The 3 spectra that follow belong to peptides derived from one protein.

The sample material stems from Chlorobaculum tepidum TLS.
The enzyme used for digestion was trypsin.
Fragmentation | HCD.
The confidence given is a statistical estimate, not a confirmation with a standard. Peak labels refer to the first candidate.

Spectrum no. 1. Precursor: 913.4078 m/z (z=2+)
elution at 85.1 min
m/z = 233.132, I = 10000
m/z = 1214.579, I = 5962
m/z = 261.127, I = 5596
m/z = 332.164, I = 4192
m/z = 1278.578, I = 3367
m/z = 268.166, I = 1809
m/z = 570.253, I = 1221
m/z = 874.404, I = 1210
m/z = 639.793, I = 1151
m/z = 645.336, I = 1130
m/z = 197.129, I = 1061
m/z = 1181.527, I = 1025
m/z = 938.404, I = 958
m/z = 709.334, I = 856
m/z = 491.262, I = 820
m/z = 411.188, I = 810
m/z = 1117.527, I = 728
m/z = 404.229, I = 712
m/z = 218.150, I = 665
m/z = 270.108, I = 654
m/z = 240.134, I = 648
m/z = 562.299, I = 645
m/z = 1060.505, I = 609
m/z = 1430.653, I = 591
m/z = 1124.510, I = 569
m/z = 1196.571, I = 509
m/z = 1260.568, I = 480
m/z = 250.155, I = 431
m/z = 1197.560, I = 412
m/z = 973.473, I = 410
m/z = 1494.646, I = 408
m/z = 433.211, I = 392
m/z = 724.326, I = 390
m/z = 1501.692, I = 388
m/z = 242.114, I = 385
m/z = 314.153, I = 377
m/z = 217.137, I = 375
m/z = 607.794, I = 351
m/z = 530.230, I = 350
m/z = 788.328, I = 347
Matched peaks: b2-CH4SO at 197.129, y2 at 218.150, a2 at 233.132, int. PGS at 242.114, b2 at 261.127, b3-CH4SO at 268.166, int. DPG at 270.108, b3-H2O at 314.153, b3 at 332.164, y3 at 404.229, b4 at 433.211, y4 at 491.262, b5-H2O at 530.230, y5 at 562.299, int. PGSVND at 570.253, y12-CH4SO^2 at 607.794, y12^2 at 639.793, y6-CH4SO at 645.336, y6 at 709.334, y8-CH4SO at 874.404, y8 at 938.404, y9-CH4SO at 973.473, y10-CH4SO at 1060.505, y11-CH4SO at 1117.527, y10 at 1124.510, y11 at 1181.527, y12-CH4SO at 1214.579, y12-H2O at 1260.568, y12 at 1278.578, y14-CH4SO at 1430.653, y14 at 1494.646, y15-CH4SO at 1501.692
ID: M(ox)IATDPGSVNDM(ox)ASWAK
Est. probability: 99%

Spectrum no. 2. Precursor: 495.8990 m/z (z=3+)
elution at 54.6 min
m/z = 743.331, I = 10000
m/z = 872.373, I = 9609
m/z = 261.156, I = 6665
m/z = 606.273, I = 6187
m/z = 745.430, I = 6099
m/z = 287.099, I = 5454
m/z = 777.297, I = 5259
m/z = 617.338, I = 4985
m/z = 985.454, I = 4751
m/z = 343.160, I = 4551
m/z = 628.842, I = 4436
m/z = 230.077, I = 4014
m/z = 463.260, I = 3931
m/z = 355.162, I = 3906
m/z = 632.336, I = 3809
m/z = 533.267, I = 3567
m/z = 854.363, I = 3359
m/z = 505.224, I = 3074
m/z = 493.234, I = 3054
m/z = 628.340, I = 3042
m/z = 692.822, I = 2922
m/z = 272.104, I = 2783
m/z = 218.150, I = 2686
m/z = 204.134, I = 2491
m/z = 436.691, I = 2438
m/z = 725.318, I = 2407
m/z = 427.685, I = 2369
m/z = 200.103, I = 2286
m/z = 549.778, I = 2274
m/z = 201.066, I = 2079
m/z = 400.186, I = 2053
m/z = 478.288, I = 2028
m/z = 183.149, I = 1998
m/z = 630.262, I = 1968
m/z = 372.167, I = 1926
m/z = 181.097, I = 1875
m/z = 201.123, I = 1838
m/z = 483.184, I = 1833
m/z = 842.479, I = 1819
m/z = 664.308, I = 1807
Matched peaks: y2 at 204.134, int. ND at 230.077, y3 at 261.156, int. GND at 287.099, int. NDL at 343.160, y7^2 at 372.167, int. GNDL at 400.186, y8-H2O^2 at 427.685, y8^2 at 436.691, int. HTED at 483.184, y9^2 at 493.234, y5 at 505.224, y10^2 at 549.778, y6 at 606.273, y12^2 at 664.308, y13^2 at 692.822, y7-H2O at 725.318, y7 at 743.331, y8-H2O at 854.363, y8 at 872.373, y9 at 985.454
ID: TGNDLIEHTEDGGK
Est. probability: 99%

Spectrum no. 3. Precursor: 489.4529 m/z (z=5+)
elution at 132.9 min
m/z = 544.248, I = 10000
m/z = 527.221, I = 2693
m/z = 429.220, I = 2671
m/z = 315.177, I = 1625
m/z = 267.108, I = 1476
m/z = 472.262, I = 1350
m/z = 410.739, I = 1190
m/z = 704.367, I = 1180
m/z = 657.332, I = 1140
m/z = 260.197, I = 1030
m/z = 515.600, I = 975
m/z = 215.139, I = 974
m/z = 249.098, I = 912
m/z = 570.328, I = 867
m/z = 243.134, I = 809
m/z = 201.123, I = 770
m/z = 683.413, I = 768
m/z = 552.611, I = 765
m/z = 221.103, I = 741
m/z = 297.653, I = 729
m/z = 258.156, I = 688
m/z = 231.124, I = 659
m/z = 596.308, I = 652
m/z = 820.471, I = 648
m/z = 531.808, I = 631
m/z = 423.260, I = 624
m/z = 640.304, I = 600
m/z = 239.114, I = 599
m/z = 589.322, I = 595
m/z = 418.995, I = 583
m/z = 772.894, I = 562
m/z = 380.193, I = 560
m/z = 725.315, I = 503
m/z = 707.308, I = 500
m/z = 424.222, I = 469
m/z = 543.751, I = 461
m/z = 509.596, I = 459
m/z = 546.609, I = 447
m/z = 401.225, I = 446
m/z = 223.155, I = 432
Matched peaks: int. IE-CO at 215.139, int. HT-H2O at 221.103, int. HT at 239.114, int. IE at 243.134, int. EH-H2O at 249.098, b2 at 258.156, y2 at 260.197, int. EH at 267.108, b3 at 315.177, int. IEH at 380.193, a4 at 401.225, y6^2 at 410.739, y3 at 423.260, int. IFY at 424.222, b4 at 429.220, y13^3 at 515.600, b5-NH3 at 527.221, y9^2 at 531.808, b5 at 544.248, y4 at 570.328, y10^2 at 589.322, y15^3 at 596.308, b6-NH3 at 640.304, b6 at 657.332, y5 at 683.413, y12^2 at 704.367, y13^2 at 772.894, y6 at 820.471
ID: RTGNDLIEHTEDGGKHIFYIK
Est. probability: 99%

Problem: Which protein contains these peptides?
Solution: UPF0033 domain-containing protein (CT0847, Q8KE43).

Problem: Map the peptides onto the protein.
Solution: MIATDPGSVNDMASWAK (39-55), RTGNDLIEHTEDGGKHIFYIK (56-76), TGNDLIEHTEDGGK (57-70).

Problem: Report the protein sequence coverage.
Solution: Coverage: 38 of 78 residues, 49%.